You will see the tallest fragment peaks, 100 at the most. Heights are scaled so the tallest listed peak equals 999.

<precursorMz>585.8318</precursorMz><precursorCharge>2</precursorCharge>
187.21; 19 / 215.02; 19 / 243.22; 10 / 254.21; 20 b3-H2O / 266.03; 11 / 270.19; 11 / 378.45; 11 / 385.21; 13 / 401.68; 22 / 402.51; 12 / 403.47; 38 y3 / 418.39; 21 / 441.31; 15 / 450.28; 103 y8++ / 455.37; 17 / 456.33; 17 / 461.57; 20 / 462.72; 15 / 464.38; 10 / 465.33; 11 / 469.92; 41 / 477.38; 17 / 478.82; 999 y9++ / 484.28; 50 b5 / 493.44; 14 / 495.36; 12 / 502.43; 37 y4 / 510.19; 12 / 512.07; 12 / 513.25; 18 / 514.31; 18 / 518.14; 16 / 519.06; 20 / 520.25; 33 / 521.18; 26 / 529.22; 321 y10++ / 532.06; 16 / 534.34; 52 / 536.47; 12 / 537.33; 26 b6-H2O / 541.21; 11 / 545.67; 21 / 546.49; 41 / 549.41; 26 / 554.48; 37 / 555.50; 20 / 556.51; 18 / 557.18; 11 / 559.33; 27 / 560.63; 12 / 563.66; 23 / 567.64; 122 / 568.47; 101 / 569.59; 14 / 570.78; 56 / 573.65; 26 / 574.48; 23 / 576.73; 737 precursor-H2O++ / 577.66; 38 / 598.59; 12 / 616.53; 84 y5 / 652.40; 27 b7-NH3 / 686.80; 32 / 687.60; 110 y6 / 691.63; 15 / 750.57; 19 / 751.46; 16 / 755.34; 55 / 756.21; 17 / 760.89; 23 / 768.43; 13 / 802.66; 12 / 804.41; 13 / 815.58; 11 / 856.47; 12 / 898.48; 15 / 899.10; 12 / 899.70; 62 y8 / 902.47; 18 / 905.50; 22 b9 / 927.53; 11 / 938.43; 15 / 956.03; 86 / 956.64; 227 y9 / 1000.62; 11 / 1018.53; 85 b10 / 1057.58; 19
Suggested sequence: ITGPDANVHLK(+6)
Probability correct: 99%
Next best: -
Theoretical neutral mass: 1169.6500 Da
Mass error: -0.8 ppm
Intensity explained: 64%
Cleavages seen: 9 of 10
Taxon: Mus musculus

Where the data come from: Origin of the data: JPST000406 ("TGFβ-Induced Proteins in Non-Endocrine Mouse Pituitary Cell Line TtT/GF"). Organism: Mus musculus. Sample conditions: strain: TtT/GF; material: cultured cells; silac mix: vehicle (light) and SB431542 TGFβ receptor I inhibitor (heavy); fraction: fraction 22. Protease for the digest: trypsin. The mass spectrometer was LTQ Orbitrap. Fragment tolerance: 0.5 m/z.